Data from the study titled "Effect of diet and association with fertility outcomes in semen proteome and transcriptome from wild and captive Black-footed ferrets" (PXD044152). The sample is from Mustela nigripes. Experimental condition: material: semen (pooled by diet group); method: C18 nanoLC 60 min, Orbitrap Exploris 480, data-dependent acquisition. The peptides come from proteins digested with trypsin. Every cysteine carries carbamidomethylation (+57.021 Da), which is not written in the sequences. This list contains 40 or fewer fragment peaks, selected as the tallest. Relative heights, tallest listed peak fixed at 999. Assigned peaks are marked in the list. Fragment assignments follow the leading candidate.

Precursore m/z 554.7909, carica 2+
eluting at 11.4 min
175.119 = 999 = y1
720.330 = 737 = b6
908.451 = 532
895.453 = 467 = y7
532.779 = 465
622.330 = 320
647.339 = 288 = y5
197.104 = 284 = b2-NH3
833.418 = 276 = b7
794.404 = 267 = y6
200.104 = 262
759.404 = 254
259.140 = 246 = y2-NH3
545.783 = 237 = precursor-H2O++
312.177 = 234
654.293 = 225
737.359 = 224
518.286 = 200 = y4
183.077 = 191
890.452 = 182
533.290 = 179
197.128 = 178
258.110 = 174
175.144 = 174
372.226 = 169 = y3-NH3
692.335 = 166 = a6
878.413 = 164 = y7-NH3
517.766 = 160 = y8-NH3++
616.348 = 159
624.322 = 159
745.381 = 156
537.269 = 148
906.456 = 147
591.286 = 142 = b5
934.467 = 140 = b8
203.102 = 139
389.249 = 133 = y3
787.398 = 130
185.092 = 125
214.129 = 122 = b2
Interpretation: GRTFEEITR, probability 99%
Modified residues: none
Chemical formula: C47H77N15O16
Calculated monoisotopic mass: 1107.5673 Da
Error: -0.0 ppm
Bonds covered: 7 of 8
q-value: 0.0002